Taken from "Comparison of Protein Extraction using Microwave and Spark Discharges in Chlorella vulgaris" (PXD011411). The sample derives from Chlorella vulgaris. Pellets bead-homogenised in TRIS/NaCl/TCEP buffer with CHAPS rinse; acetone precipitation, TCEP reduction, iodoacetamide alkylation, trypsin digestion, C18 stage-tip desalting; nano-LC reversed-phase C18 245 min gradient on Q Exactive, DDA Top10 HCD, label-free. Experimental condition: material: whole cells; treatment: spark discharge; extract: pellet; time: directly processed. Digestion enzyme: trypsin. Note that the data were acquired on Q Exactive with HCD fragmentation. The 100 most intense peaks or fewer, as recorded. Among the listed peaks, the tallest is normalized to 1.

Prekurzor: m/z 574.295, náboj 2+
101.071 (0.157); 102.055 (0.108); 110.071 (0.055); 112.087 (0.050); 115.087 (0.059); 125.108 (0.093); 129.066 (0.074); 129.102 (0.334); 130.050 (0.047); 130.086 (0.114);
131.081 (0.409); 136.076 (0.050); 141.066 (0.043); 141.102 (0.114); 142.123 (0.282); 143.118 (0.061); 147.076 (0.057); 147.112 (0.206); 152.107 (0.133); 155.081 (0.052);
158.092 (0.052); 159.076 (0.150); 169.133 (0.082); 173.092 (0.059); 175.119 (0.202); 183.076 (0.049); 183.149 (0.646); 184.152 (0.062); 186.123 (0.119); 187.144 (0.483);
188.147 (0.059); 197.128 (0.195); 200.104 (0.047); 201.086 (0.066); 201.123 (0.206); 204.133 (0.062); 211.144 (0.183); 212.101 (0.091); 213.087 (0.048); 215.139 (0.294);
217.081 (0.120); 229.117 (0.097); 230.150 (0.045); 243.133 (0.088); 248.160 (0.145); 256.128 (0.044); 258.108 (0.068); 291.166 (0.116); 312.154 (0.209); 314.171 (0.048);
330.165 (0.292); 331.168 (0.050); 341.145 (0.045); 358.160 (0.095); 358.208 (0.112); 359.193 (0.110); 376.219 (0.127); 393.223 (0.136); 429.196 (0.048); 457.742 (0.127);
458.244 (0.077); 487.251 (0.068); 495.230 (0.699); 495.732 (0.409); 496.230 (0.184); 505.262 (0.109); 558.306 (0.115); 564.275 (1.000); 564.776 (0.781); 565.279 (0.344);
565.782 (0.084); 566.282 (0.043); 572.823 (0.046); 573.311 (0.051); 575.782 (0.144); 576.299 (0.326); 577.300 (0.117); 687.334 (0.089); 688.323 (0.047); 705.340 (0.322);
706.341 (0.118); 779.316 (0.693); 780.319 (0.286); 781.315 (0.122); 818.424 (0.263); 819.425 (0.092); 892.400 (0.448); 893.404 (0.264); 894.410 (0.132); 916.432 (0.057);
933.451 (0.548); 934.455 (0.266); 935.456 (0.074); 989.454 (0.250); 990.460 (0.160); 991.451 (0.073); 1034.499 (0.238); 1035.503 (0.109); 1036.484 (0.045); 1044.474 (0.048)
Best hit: LTDLEAEQTK [very strong]
PTMs: none
Molecular formula: C48H82N12O20
Theoretical neutral mass: 1146.5768 Da
Matched intensity: 35%
Bond coverage: 9 of 9
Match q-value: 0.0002
Protein's organism: Chlorella vulgaris
Precursor neutral mass: 1146.575 Da
Order taken from the database: none
Explained peaks:
* 933.451 = y8+
* 187.144 = a2+
* 129.102 = y1-H2O+
* 576.299 = y5+
* 705.340 = y6+
* 215.139 = b2+
* 330.165 = b3+
* 934.455 = y8+ 13C
* 818.424 = y7+
* 1034.499 = y9+
* 312.154 = b3-H2O+
* 147.112 = y1+
* 197.128 = b2-H2O+
* 101.071 = Q immonium
* 248.160 = y2+
* 376.219 = y3+
* 706.341 = y6+ 13C
* 577.300 = y5+ 13C
* 130.086 = y1-NH3+
* 358.208 = y3-H2O+
* 359.193 = y3-NH3+
* 1035.503 = y9+ 13C
* 505.262 = y4+
* 102.055 = E immonium
* 358.160 = internal-DLE
* 819.425 = y7+ 13C
* 687.334 = y6-H2O+
* 935.456 = y8+ 13C2
* 487.251 = y4-H2O+
* 188.147 = a2+ 13C
* 916.432 = y8-NH3+
* 331.168 = b3+ 13C
* 429.196 = internal-DLEA
* 314.171 = internal-LEA
* 230.150 = y2-H2O+